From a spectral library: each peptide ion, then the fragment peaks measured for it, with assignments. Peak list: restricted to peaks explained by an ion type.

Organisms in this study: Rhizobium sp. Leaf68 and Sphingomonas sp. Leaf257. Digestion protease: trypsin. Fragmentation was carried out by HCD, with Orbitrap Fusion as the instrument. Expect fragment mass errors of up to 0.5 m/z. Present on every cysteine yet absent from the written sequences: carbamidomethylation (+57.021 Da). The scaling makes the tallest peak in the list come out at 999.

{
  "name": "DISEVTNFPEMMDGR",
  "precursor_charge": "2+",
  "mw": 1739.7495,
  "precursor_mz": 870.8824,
  "mzs": [175.1,201.1,229.1,232.2,298.2,316.2,347.2,418.2,427.2,445.2,478.3,526.2,544.4,609.3,835.4,836.4,906.4,982.3,983.4,1096.4],
  "intensities": [91,336,361,246,154,302,113,88,292,305,96,88,134,210,999,342,150,260,77,129],
  "annotation": ["y1","a2","b2","y2","b3-H2O","b3","y3","y7 2+","b4-H2O","b4","y4","b5-H2O","b5","y5","y7","y7 M+1","b8","y8","y8 M+1","y9"]
}
ID confidence: high

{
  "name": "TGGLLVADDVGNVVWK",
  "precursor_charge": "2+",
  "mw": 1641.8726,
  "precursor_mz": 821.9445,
  "mzs": [129.1,216.1,311.2,329.2,333.2,414.3,424.3,432.3,442.3,443.1,513.3,523.3,541.3,542.3,594.4,612.3,645.4,702.5,703.3,801.4,916.5,1031.5,1032.4,1102.6,1103.6],
  "intensities": [192,930,358,852,607,607,525,365,999,205,346,402,312,145,143,149,145,518,164,332,246,351,218,846,253],
  "annotation": ["y1-H2O","b3","b4-H2O","b4","y2","y3-H2O or a5","b5-H2O","y3","b5","b5 M+1","y4-H2O or a6","b6-H2O","b6","b6 M+1","b7-H2O","b7","y5","y6","y6 M+1","y7","y8","y9","y9 M+1","y10","y10 M+1"]
}
ID confidence: high

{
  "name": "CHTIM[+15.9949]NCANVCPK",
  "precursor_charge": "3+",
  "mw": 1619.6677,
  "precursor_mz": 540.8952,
  "mzs": [129.1,133.0,244.2,298.2,330.2,387.3,399.3,404.2,424.7,458.2,467.2,512.3,600.3,617.4,618.3,659.3,660.3,688.4,773.4],
  "intensities": [591,422,873,514,284,401,384,738,153,783,347,484,234,943,189,508,179,999,171],
  "annotation": ["y1-H2O","a1","y2","b2","b5 2+","b6 2+","b3","y3","y7 2+","b7-H2O 2+","b7 2+","b4","y5-NH3 or b10-H2O 2+","y5","y5 M+1","b5","b5 M+1","y6","b6"]
}
ID confidence: high

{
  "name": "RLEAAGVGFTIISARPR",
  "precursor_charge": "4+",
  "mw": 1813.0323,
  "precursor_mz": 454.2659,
  "mzs": [120.2,129.1,272.1,293.8,350.4,399.3,450.1,457.2,470.3,471.2,482.3,513.3,531.0,541.3,542.4,559.3,569.4,570.4,586.4,587.4,598.4,599.4,609.1,637.6,682.4,683.4,697.4,699.4,700.5,754.4,755.4,795.6],
  "intensities": [295,105,77,47,199,115,83,413,232,74,40,106,299,161,56,687,126,192,129,46,999,366,76,179,147,49,86,109,55,113,46,40],
  "annotation": ["F immonium","a1","y2","y5 2+","y6 2+","b3","parent-H2O 4+","y8 2+","b4","b4 M+1","y4-NH3","a5","y9 2+","b5","b5 M+1","y10 2+","y5-NH3","a6","y5","y5 M+1","b6","b6 M+1","y11 2+","y12 2+","y6-NH3","y6-NH3 M+1","b7","y6","y6 M+1","b8","b8 M+1","y7-NH3"]
}
ID confidence: high

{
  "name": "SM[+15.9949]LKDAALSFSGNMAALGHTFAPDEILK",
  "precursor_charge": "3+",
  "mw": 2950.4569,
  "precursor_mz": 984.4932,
  "mzs": [120.0,129.1,147.0,235.1,242.2,260.1,348.1,373.3,502.3,586.0,591.3,662.2,714.5,733.4,735.5,785.4,786.4,846.5,863.1,932.5,933.5,934.6,1033.5,1034.6,1053.9,1110.4],
  "intensities": [170,402,269,665,173,393,336,212,252,147,190,212,413,267,284,253,147,217,157,194,240,155,299,162,999,381],
  "annotation": ["F immonium","y1-H2O","y1","b2","y2-H2O","y2","b3","y3","y4","y10 2+","b5","b6","y6","b7","b14 2+","y7","y7 M+1","b8","b17 2+","y8","b9","b9 M+1","y9","y9 M+1","y20 2+","y21 2+"]
}
ID confidence: high